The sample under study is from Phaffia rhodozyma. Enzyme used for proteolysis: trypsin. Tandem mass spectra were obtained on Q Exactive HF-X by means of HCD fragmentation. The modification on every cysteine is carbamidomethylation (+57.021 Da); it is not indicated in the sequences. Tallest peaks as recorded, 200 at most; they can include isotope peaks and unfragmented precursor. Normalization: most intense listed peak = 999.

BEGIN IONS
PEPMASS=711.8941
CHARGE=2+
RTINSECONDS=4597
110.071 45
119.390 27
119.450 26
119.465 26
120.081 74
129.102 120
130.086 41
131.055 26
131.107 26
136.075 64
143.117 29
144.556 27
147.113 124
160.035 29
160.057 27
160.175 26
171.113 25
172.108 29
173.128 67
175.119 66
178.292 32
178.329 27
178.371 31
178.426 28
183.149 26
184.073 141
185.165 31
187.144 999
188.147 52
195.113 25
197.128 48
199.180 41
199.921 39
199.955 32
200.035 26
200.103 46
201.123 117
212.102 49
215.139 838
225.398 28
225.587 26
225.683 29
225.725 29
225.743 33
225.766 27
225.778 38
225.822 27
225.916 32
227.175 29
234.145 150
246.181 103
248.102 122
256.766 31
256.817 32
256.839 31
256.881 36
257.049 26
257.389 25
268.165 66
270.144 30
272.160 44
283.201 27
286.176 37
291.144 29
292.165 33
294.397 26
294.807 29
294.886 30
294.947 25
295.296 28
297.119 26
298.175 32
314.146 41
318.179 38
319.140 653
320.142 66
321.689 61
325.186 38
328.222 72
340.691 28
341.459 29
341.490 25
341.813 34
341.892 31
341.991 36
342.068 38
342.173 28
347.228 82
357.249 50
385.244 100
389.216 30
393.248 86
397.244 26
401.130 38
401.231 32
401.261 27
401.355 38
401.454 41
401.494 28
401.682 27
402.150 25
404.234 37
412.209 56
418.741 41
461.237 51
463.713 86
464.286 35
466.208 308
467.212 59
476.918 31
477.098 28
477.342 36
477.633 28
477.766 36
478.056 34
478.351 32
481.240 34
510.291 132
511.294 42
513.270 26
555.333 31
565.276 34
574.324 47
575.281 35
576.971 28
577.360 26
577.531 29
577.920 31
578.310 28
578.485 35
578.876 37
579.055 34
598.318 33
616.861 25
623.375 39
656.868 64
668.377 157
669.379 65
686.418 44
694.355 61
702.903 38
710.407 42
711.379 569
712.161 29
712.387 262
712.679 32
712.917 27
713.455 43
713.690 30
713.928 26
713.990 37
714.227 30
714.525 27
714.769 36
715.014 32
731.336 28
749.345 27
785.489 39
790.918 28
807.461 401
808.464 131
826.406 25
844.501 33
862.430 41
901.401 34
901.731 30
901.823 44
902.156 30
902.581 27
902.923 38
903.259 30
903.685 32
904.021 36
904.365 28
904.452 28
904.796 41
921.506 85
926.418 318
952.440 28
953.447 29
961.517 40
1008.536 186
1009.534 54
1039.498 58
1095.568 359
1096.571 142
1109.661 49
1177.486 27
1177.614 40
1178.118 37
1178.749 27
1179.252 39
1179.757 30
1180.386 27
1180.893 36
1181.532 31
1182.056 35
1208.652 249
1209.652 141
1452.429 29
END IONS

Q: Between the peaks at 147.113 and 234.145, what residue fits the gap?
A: The observed gap, 87.032, agrees with the residue mass of serine (S), 87.032.

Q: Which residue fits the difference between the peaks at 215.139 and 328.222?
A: Gap of 113.083 observed, consistent with residue mass 113.084 for leucine or isoleucine (L/I).

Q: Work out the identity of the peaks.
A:
- 147.113: y1
- 234.145: y2
- 347.228: y3
- 510.291: y4
- 623.375: y5
- 807.461: y7
- 404.234: y7 2+
- 921.506: y8
- 1008.536: y9
- 1095.568: y10
- 1208.652: y11
- 215.139: b2
- 328.222: b3
- 129.102: y1-H2O
- 130.086: y1-NH3
- 197.128: b2-H2O
- 397.244: b4-H2O
- 598.318: b6-H2O
- 187.144: a2
- 173.128: LS-CO internal
- 199.180: LL-CO internal
- 201.123: LS internal
- 212.102: NP internal
- 227.175: LL internal
- 298.175: PSL internal
- 461.237: PSLY internal
- 574.324: PSLYI internal
- 136.075: Y immonium
- 188.147: a2 iso1
- 511.294: y4 iso1
- 808.464: y7 iso1
- 1009.534: y9 iso1
- 1096.571: y10 iso1
- 1209.652: y11 iso1

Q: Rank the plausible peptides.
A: TLLSSNPSLYISK
Probability: 99%

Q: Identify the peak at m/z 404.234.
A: Assignment for m/z 404.234: y7 2+, i.e. the last 7 residues (PSLYISK), charge 2+.

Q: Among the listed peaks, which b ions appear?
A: b2 and b3.

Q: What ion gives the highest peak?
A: Identity of m/z 187.144: a2 - the first 2 residues (TL), charge 1+, minus CO.

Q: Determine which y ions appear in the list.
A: y1, y2, y3, y4, y5, y7, y8, y9, y10 and y11.